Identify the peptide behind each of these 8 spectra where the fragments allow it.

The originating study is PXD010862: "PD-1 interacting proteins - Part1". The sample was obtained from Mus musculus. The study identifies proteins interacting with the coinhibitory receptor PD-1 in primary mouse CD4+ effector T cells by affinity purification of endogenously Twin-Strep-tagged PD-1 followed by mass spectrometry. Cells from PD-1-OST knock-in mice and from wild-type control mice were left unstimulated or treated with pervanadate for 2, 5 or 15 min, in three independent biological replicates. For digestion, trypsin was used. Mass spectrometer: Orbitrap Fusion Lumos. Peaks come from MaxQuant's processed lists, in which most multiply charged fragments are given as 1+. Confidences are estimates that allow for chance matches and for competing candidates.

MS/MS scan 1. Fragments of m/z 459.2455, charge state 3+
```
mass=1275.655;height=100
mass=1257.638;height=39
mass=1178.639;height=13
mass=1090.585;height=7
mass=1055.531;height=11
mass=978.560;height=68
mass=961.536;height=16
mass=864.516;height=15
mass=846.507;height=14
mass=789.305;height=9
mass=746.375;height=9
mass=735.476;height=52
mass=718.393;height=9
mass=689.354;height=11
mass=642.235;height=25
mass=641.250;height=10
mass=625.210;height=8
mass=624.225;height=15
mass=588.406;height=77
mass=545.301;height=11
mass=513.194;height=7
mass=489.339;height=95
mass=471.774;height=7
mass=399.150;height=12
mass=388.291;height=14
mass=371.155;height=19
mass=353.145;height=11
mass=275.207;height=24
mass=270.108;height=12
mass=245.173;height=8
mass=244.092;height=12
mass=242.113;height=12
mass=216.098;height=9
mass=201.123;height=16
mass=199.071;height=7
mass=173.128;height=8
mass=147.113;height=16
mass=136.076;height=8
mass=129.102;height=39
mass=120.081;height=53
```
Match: TNAE[Dehydrated]NEFVTIKK, very likely, 90%
Formula: C61H98N16O20; Monoisotopic mass: 1374.7143 Da; Residues the ladder does not order: T1-N2
Annotated peaks:
imm F	120.081
y1-H2O	129.102
y1	147.113
internal VT-CO	173.128
b2-NH3	199.071
internal VT	201.123
b2	216.098
internal NE	244.092
y4(2+)	245.173
b3-NH3	270.108
y2	275.207
y3	388.291
y4	489.339
y9(2+)	545.301
y5	588.406
b6-NH3	624.225
b6	641.250
y6	735.476
y7-H2O	846.507
y7	864.516
y8-NH3	961.536
y8	978.560
y11-NH3	1257.638

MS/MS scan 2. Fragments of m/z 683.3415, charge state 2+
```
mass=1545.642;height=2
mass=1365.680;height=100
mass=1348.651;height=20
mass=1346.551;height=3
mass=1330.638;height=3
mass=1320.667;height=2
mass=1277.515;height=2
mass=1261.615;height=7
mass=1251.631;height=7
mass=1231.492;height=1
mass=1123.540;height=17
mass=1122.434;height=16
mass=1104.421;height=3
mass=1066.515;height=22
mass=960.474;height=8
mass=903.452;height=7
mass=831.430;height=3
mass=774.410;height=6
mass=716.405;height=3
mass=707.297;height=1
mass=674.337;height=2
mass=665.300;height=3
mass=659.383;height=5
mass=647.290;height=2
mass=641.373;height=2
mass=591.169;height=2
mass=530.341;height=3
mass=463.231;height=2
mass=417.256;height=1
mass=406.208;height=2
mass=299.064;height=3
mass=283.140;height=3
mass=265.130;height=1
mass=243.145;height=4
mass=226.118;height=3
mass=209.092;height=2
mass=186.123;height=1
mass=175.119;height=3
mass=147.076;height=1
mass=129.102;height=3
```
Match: NKYE[Carbamidomethyl]DEINKR, likely, 65%; else NKYED[Carbamidomethyl]EINKR, long shot, 5%; else none of these, long shot, 30%
Annotated peaks (top candidate):
y1	175.119
b2-NH3	226.118
b2	243.145
b3	406.208
y3	417.256
y4	530.341
y5-H2O	641.373
y5	659.383
prec-H2O(2+)	674.337
b5	707.297
y6	774.410
y7	960.474
y8	1123.540
y9	1251.631
prec	1365.680

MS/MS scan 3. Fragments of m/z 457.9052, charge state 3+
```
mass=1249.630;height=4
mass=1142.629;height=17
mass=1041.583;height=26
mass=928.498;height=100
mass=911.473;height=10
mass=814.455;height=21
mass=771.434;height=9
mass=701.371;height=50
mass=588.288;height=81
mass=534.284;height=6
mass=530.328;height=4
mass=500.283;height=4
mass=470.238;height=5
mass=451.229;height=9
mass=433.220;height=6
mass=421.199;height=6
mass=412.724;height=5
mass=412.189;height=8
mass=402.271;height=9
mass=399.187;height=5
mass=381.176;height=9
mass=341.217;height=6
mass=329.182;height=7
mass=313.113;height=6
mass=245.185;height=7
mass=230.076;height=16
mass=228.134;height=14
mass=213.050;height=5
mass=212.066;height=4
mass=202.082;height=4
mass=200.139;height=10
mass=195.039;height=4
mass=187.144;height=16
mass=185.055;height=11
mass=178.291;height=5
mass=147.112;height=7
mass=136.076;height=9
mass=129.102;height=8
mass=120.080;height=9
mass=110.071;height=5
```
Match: DNTINLIHT[Formyl]FR, very likely, 85%; else none of these, long shot, 15%
Formula: C60H94N18O19; Monoisotopic mass: 1370.6943 Da; Protein match: Actin-related protein 2/3 complex subunit 2 (Arpc2, Q9CVB6); Residues the ladder does not order: D1-N2, T9-R11
Annotated peaks:
imm H	110.071
imm F	120.080
internal IN-CO	200.139
a2	202.082
b2-H2O	212.066
b2-NH3	213.050
internal IN	228.134
b2	230.076
b3-H2O	313.113
internal NTI	329.182
internal INL	341.217
y3-H2O	433.220
y3	451.229
y4	588.288
y5	701.371
y6	814.455
y7-NH3	911.473
y7	928.498
y8	1041.583
y9	1142.629

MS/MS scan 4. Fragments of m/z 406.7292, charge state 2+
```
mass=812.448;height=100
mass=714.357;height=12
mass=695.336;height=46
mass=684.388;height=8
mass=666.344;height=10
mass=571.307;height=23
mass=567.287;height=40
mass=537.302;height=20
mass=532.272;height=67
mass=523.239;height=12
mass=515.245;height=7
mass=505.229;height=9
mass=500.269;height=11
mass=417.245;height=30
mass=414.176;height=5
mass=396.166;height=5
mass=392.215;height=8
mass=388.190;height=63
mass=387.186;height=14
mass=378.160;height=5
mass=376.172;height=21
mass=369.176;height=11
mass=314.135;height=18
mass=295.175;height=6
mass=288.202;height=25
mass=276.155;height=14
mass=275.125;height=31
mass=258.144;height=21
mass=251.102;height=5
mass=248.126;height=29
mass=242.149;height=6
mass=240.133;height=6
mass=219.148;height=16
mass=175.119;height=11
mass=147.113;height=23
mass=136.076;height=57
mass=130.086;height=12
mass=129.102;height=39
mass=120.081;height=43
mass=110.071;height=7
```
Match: GALALE[Dehydrated]EK, toss-up, 60%; else GALALEE[Dehydrated]K, long shot, 30%
Protein match: Myosin-9 (Myh9, Q8VDD5)
Annotated peaks (top candidate):
y1-H2O	129.102
y1-NH3	130.086
y1	147.113
b3	242.149
y2-H2O	258.144
y2	276.155
b4-H2O	295.175
y3-H2O	369.176
y3	387.186
y4	500.269
b6	537.302
y5	571.307
b7	666.344
y6	684.388
prec	812.448

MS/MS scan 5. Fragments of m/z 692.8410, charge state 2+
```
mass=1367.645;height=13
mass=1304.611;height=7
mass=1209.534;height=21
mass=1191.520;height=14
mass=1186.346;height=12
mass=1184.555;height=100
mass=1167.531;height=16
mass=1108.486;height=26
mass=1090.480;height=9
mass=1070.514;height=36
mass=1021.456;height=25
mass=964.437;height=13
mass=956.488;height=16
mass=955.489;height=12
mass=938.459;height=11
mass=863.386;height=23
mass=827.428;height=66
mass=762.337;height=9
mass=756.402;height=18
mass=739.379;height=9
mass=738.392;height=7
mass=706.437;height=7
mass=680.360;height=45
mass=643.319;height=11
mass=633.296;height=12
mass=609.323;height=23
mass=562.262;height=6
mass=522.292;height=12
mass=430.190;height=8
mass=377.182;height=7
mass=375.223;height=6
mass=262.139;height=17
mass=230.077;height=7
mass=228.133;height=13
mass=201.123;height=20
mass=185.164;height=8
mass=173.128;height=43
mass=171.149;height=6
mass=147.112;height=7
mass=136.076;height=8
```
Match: SLNN[Deamidated]QFASFIDK, very likely, 95%
Formula: C62H93N15O21; Monoisotopic mass: 1383.6670 Da; Residues the ladder does not order: S1-L2
Annotated peaks:
y1	147.112
a2	173.128
b2	201.123
internal LN	228.133
internal NN[Deamidated]	230.077
y2	262.139
y3	375.223
b4	430.190
y4	522.292
y5	609.323
y6	680.360
y7	827.428
b8	863.386
y8-NH3	938.459
y8	955.489
y9	1070.514
y10-NH3	1167.531
y10	1184.555

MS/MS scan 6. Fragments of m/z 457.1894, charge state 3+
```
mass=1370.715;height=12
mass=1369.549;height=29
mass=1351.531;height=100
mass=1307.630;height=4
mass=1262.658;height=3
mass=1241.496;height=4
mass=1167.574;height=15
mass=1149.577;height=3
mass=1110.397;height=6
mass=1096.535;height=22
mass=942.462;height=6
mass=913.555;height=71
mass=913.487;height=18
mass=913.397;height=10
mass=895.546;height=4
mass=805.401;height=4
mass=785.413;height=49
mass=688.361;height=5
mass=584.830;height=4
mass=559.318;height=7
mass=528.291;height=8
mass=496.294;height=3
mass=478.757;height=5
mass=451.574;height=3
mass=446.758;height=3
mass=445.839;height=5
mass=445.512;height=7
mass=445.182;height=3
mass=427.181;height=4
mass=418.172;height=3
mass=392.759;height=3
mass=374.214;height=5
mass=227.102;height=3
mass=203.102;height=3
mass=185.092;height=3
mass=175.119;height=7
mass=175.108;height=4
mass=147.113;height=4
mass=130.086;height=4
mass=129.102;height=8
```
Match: no peptide assigned

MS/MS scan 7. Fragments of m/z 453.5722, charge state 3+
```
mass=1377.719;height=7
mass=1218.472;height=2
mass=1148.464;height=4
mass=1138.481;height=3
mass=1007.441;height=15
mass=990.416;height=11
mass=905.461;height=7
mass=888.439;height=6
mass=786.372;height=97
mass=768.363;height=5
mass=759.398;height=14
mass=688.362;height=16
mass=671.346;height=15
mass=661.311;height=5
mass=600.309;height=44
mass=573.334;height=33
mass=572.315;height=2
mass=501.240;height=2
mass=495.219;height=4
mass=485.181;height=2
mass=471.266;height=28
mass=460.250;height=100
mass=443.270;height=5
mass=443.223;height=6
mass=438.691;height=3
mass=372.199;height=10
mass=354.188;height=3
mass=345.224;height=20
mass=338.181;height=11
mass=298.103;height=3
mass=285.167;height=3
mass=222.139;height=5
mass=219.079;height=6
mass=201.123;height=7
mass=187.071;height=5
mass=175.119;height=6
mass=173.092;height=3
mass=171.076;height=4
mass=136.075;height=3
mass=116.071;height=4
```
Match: MDLEPTVIDGIR, likely, 75%; else none of these, long shot, 25%
Annotated peaks:
y1	175.119
internal TV	201.123
a2	219.079
y3	345.224
y4-NH3	443.223
y4	460.250
y5	573.334
b7-H2O	768.363
b7	786.372

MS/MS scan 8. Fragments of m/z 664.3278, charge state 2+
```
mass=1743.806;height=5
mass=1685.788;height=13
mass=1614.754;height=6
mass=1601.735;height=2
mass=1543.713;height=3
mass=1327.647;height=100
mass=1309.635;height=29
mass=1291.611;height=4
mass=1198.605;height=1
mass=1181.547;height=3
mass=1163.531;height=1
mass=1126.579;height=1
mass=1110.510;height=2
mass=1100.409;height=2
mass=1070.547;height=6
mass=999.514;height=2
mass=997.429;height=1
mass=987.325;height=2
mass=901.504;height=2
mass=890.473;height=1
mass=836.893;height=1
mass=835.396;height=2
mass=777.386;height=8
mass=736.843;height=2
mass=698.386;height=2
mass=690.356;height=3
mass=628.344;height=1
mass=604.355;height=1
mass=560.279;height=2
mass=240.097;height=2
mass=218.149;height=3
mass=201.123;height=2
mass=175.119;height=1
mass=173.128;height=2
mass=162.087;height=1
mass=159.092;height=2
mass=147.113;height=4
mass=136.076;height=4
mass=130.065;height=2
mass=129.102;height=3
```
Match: EQADFAIEALAK with a sodium ion in place of a proton (+21.982 Da) (unlocalised), long shot, 35%; else none of these, likely, 65%
Annotated peaks:
y1-H2O	129.102
y1	147.113
y2-NH3	201.123
y2	218.149
b2-H2O	240.097
b9	997.429
y9	999.514
y10	1070.547
b10	1110.510
b11-H2O	1163.531
b11	1181.547
y11	1198.605
prec	1327.647